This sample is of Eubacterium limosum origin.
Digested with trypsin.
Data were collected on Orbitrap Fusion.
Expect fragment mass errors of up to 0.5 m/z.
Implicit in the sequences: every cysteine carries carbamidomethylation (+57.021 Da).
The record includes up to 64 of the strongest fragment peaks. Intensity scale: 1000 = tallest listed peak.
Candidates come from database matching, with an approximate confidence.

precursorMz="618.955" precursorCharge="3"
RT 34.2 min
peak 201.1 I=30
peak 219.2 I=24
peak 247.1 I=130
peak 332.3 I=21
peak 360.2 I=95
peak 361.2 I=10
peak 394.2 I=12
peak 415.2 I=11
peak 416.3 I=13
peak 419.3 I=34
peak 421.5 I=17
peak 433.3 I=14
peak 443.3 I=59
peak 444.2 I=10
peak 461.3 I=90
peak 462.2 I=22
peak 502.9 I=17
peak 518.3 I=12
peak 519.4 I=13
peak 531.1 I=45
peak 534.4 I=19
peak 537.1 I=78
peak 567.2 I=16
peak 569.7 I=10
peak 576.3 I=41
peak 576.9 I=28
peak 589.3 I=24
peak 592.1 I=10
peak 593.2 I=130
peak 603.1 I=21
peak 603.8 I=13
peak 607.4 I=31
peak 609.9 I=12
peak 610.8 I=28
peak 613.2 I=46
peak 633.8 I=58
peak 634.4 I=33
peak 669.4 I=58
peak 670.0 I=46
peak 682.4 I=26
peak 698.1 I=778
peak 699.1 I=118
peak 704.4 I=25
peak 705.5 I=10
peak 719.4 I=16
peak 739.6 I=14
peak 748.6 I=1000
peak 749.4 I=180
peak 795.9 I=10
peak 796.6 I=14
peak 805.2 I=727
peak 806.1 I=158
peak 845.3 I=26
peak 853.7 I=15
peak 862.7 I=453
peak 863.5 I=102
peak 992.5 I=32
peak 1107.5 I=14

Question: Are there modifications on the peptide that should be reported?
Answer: Negative.

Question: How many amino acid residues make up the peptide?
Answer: Residue count: 16.

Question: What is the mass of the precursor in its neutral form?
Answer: Evaluating 3 × (m/z − 1.00728) gives 1853.843 Da.

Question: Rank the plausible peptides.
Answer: MDITGADFYHAVDMIR
Match confidence: almost certain, 99%

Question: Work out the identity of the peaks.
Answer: 748.6 is y13++, 698.1 is y12++, 805.2 is y14++, 862.7 is y15++, 247.1 is b2+, 360.2 is b3+, 461.3 is b4+, 443.3 is b4-H2O+, 669.4 is y11++, 633.8 is y10++, 613.2 is p-H2O+++, 419.3 is y3+, 589.3 is b6+, 219.2 is a2+, 462.2 is b4+ isotope, 332.3 is a3+, 444.2 is b4-H2O+ isotope, 361.2 is b3+ isotope

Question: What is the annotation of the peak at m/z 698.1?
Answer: m/z 698.1 is due to y12++, that is, the last 12 residues (GADFYHAVDMIR), charge 2+.

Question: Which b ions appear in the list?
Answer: b2, b3, b4 and b6.